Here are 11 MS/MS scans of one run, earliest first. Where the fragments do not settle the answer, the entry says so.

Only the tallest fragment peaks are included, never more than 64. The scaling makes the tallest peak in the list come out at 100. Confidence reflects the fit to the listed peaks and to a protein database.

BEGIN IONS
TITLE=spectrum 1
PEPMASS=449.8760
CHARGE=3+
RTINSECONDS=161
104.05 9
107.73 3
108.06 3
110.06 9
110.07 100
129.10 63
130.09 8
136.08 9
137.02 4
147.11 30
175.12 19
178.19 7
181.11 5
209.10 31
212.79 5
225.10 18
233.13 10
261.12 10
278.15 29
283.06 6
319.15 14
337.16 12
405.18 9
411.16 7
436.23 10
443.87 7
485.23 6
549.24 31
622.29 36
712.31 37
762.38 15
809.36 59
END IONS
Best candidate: HSGEKPYVC(cam)DR - high
Identified fragments:
110.07 → immonium H
136.08 → immonium Y
175.12 → y1
225.10 → b2
261.12 → b5-H2O++
405.18 → y6++
411.16 → b4
443.87 → precursor-H2O+++
549.24 → y4
712.31 → y5
809.36 → y6

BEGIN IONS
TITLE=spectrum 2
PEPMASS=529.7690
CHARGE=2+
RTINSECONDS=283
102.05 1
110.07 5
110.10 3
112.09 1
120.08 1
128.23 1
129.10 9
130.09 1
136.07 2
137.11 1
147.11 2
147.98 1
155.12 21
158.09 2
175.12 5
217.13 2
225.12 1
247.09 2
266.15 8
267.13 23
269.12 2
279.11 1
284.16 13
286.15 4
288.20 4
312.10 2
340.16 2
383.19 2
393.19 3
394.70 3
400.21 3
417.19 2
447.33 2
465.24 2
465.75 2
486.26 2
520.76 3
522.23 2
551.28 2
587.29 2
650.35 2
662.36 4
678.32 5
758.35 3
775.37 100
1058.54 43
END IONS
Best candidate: unknown

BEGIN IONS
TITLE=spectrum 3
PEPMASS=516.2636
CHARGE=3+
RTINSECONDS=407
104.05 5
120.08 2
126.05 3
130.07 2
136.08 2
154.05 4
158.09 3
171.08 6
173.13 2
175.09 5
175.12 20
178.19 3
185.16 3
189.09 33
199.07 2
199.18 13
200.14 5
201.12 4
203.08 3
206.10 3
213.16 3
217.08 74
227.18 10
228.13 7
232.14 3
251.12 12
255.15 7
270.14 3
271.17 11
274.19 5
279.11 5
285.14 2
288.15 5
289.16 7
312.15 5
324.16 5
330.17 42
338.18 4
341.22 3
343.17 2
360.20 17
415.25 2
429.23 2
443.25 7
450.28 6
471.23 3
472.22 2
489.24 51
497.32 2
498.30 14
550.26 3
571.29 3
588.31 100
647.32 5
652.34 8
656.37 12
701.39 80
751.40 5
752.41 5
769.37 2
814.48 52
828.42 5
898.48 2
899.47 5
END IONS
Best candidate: not identified

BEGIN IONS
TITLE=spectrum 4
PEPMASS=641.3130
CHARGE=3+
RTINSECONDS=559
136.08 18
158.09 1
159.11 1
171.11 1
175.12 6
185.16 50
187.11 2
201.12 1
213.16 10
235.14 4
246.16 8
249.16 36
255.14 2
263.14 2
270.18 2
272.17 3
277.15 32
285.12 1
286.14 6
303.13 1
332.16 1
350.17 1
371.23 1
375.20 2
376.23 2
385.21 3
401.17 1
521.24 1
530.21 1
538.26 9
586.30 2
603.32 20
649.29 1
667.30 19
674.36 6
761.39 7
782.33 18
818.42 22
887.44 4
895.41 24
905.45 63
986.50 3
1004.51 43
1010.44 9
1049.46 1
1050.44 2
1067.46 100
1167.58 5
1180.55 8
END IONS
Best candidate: no peptide assigned

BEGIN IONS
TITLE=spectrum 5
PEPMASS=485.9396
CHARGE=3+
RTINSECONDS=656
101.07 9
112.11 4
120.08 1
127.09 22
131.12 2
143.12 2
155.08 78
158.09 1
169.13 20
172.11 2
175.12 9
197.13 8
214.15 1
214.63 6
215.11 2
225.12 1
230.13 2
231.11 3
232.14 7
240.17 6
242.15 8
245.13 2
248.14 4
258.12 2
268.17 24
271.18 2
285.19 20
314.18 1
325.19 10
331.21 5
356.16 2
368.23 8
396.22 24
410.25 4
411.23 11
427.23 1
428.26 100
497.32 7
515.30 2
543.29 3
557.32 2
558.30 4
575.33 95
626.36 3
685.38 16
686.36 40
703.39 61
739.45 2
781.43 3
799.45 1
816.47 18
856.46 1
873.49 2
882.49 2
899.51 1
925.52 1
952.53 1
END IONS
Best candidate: none found

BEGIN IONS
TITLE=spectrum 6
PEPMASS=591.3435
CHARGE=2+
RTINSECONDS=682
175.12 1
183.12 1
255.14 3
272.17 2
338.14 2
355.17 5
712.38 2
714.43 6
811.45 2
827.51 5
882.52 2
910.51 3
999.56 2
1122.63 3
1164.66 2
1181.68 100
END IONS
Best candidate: unknown

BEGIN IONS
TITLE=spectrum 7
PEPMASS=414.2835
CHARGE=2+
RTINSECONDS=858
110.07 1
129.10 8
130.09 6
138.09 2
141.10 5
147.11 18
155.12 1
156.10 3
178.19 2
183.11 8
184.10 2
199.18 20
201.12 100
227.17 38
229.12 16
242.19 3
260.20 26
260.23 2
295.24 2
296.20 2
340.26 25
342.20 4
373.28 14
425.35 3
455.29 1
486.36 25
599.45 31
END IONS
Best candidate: DLILLIK - moderate / DILLILK - very low / DLLLLLK - very low
The I/L forms fit the peaks equally well.
Identified fragments (best match):
129.10 → y1-H2O
130.09 → y1-NH3
147.11 → y1
199.18 → internal LI-CO
201.12 → a2
227.17 → internal LI
229.12 → b2
242.19 → y2-H2O
260.20 → y2
340.26 → internal LIL
342.20 → b3
373.28 → y3
455.29 → b4
486.36 → y4
599.45 → y5

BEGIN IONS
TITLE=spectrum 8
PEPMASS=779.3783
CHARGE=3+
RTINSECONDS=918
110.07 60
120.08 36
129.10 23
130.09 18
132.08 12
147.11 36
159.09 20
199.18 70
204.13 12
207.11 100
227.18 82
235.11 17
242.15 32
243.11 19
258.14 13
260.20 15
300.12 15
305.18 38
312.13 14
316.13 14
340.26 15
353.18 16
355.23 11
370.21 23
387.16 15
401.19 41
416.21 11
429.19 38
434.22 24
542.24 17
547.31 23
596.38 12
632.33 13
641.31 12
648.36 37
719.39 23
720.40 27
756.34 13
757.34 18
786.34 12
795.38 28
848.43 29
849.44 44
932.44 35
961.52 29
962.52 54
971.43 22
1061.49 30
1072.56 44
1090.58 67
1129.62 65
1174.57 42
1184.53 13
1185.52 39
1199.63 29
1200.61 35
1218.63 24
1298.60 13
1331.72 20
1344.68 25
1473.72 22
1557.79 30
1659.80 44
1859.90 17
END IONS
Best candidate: unassigned

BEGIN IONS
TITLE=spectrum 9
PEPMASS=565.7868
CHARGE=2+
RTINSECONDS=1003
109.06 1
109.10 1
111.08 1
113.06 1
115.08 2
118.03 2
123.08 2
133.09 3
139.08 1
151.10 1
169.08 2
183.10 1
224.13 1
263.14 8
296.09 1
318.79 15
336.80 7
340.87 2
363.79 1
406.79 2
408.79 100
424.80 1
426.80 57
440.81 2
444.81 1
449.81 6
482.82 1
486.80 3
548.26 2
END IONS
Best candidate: no confident match

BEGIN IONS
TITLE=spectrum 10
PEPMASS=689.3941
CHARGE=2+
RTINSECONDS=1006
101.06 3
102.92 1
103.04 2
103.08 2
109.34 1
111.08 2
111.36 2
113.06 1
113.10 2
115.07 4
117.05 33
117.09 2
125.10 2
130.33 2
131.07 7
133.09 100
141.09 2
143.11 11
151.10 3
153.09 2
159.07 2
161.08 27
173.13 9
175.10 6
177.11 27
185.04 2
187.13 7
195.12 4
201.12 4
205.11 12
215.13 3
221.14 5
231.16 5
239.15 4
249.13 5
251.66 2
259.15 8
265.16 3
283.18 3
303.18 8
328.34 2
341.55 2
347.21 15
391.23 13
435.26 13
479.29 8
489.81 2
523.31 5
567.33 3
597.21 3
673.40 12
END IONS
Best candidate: no peptide assigned

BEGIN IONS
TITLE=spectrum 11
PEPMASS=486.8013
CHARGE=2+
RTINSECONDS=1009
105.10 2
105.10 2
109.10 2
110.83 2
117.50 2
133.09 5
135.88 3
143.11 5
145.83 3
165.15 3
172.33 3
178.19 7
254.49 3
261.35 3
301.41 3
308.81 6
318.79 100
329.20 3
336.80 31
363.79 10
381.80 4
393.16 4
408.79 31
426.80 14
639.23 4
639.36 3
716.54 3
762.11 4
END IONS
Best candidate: not identified

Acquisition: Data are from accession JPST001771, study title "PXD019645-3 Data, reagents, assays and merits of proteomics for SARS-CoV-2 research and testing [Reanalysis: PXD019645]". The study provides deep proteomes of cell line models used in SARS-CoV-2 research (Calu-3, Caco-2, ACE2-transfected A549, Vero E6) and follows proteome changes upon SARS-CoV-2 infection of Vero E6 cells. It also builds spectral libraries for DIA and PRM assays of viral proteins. Cell lysates digested, peptides fractionated into many fractions (possibly stable isotope labelled), analysed by LC-MS/MS on an Orbitrap Fusion Lumos; reanalysed with MaxQuant. Digestion: trypsin. Mass spectrometer used: Orbitrap Fusion Lumos.